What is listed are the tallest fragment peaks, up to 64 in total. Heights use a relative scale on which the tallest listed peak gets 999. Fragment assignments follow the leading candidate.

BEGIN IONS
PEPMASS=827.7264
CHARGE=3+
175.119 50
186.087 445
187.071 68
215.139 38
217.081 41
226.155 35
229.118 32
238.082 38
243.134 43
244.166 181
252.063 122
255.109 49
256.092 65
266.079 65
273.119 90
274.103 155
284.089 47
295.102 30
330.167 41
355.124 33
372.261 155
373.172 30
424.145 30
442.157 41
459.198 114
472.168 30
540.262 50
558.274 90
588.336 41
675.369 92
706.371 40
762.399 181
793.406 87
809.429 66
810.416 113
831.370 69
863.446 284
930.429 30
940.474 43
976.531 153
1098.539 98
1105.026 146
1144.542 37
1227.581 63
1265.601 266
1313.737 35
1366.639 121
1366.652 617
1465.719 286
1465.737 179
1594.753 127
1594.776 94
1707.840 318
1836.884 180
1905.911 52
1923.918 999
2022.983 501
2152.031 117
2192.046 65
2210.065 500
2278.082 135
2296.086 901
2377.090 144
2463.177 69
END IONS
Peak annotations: 1923.918 y17 | 2296.086 y21 | 1366.652 y12 | 2022.983 y18 | 186.087 b2 | 1707.840 y15 | 1465.719 y13 | 863.446 y8 | 1265.601 y11 | 244.166 y2 | 762.399 y7 | 1836.884 y16 | 274.103 int(SGE) | 372.261 y3 | 976.531 y9 | 1105.026 y20++ | 2278.082 y21-H2O | 1594.753 y14 | 2152.031 y19 | 675.369 y6 | 273.119 b3 | 187.071 int(GE) | 256.092 b3-NH3 | 1905.911 y17-H2O | 255.109 b3-H2O | 243.134 int(EL) | 330.167 int(SEL) | 442.157 b5-NH3 | 217.081 int(SE) | 588.336 y5 | 215.139 int(LT) | 226.155 y2-H2O | 229.118 int(EV) | 373.172 int(SGEV)
Ranking:
1. NASGEVSELEVTC[Carbamidomethyl]ELTSSTDKPK (prob. 99%)
Modifications: carbamidomethylation on C13
Formula: C101H169N27O43S
Monoisotopic mass: 2480.1588 Da
Precursor error: -0.6 ppm
Matched intensity: 73%
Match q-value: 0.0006
Protein match: Probable glutamine--tRNA ligase (NEMVEDRAFT_v1g167786, A7S8N2)
Position in protein: 653-675
Neutral mass: 2480.157 Da

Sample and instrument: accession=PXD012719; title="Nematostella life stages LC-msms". Sample organism: Nematostella vectensis. Proteolysis: trypsin. MS used: Q Exactive. Note that fragments of known charge are reported as if singly charged.